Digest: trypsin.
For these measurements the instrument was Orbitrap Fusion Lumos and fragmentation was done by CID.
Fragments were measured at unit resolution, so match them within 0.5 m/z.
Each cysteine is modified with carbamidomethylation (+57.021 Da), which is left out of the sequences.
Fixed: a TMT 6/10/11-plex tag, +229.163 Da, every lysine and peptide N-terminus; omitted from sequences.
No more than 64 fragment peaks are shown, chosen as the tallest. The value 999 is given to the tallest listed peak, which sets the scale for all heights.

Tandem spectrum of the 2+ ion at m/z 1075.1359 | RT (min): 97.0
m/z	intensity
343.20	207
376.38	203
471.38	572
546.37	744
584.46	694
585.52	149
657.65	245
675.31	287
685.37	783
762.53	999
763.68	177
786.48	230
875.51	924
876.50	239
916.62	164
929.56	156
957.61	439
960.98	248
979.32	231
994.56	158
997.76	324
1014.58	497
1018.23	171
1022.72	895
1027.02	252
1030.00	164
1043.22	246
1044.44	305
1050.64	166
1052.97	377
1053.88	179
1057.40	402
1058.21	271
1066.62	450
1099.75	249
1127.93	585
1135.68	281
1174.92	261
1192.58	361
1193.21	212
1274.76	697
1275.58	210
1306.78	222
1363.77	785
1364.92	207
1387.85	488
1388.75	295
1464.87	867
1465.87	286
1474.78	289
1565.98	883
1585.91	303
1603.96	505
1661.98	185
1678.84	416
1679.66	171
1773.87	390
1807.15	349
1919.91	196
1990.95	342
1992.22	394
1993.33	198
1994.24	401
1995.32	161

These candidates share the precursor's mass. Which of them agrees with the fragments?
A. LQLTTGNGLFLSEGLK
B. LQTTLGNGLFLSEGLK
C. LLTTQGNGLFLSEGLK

Option: A; peptide: LQLTTGNGLFLSEGLK. b and y ions matched in the spectrum: 27 for A, 23 for B and 21 for C.

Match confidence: almost certain
What each peak is: 343.20 = b1; 376.38 = y1; 471.38 = b2; 546.37 = y3; 584.46 = b3; 585.52 = b3 iso1; 657.65 = a4 or y4-H2O; 675.31 = y4; 685.37 = b4; 762.53 = y5; 763.68 = y5 iso1; 786.48 = b5; 875.51 = y6; 876.50 = y6 iso1; 929.56 = a7; 957.61 = b7; 1014.58 = b8; 1022.72 = y7; 1099.75 = a9; 1127.93 = b9; 1135.68 = y8; 1192.58 = y9; 1274.76 = b10; 1275.58 = b10 iso1; 1306.78 = y10; 1363.77 = y11; 1364.92 = y11 iso1; 1387.85 = b11; 1388.75 = b11 iso1; 1464.87 = y12; 1465.87 = y12 iso1; 1474.78 = b12; 1565.98 = y13; 1585.91 = b13-H2O; 1603.96 = b13; 1661.98 = y14-NH3; 1678.84 = y14; 1679.66 = y14 iso1; 1773.87 = b15; 1807.15 = y15